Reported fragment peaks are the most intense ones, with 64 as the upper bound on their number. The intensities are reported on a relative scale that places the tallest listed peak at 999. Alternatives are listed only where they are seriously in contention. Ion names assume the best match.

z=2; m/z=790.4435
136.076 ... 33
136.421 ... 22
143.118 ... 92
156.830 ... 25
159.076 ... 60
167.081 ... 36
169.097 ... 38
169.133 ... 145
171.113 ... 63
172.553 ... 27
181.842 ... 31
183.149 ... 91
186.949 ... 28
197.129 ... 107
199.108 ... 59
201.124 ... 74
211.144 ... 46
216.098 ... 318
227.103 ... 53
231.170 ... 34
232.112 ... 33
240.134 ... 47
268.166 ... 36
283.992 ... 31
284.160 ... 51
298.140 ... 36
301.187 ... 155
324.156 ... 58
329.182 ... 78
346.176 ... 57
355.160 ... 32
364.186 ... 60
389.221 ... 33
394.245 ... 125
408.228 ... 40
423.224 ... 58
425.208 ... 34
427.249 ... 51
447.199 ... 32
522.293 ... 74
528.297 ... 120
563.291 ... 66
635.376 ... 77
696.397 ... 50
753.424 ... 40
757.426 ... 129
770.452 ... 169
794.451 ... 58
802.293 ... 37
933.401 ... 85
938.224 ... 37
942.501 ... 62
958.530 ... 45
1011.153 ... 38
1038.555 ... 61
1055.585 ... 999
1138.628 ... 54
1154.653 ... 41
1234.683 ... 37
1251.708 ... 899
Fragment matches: 770.45 [y7]; 958.53 [y9]; 1055.59 [y10]; 528.30 [y10(2+)]; 1154.65 [y11]; 1251.71 [y12]; 159.08 [b2]; 216.10 [b3]; 329.18 [b4]; 753.42 [y7-NH3]; 427.25 [y8-H2O(2+)]; 1038.56 [y10-NH3]; 1234.68 [y12-NH3]; 408.23 [b5-H2O]; 301.19 [a4]; 143.12 [int. GL-CO]; 169.13 [int. PV-CO]; 171.11 [int. GL]; 183.15 [int. LP-CO]; 197.13 [int. PV]; 199.11 [int. TP]; 201.12 [int. IS]; 211.14 [int. LP]; 268.17 [int. GLP]; 284.16 [int. VPS]
Possible sequences:
#1 SAGLPVPSTPQGISRL [fairly high]
Mods: none
Calculated monoisotopic mass: 1578.8730 Da
Explained intensity: 69%
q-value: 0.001
Protein match: Vitellogenin-6 (vit-6, P18948)
Neutral mass: 1578.872 Da
Order not shown by the fragments: S1-A2, S8-T9, P10-L16

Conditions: This sample is of Caenorhabditis elegans origin. Sample conditions: strain: syp-4::ha(ie29); gfp::cosa-1(meIs8); genotype: HA-tagged SYP-4, GFP-tagged COSA-1; material: meiotic nuclei from germline; time: young adult (48 hours after L1); medium: peptone-enriched nematode growth medium with E. coli OP50; treatment: bait: anti-HA antibody (SYP-4::HA); extract: anti-HA immunoprecipitation, in-gel digestion. Proteins were proteolysed with chymotrypsin.